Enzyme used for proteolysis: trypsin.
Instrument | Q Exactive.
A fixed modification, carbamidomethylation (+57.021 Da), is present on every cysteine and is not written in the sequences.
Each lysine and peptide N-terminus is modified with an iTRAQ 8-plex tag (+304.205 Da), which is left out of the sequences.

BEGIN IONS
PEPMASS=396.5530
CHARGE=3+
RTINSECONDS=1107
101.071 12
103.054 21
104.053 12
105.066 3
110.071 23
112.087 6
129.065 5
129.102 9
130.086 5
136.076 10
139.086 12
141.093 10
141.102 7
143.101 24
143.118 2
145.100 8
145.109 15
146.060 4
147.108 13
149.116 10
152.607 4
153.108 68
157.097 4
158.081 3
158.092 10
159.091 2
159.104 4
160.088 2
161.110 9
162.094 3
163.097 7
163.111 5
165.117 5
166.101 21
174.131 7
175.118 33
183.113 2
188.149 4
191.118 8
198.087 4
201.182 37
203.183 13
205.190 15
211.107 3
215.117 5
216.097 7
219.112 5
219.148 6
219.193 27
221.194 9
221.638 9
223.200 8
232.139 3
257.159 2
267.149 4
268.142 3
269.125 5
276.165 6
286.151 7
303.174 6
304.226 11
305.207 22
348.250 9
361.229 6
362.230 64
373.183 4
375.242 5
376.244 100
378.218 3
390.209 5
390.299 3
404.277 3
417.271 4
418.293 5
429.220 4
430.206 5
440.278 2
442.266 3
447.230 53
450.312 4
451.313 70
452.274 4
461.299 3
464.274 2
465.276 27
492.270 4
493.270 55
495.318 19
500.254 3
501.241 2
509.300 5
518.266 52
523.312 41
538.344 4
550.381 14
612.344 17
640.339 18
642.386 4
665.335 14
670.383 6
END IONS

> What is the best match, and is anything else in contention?
* AFFAGSQR [99%]

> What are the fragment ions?
101.071: immonium Q; 112.087: immonium R-NH3; 158.092: y1-NH3+; 175.118: y1+; 198.087: internal AGS-H2O; 216.097: internal AGS; 286.151: y2-NH3+; 303.174: y2+; 348.250: a1+; 373.183: y3-NH3+; 376.244: b1+; 390.209: y3+; 429.220: y4-H2O+; 430.206: y4-NH3+; 447.230: y4+; 495.318: a2+; 500.254: y5-H2O+; 501.241: y5-NH3+; 518.266: y5+; 523.312: b2+; 642.386: a3+; 665.335: y6+; 670.383: b3+

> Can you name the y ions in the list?
y1, y2, y3, y4, y5 and y6.

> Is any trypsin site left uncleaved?
The peptide contains none.

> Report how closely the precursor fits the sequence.
A theoretical m/z of 396.5540 puts the error at -2.5 ppm.

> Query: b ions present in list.
b1, b2 and b3.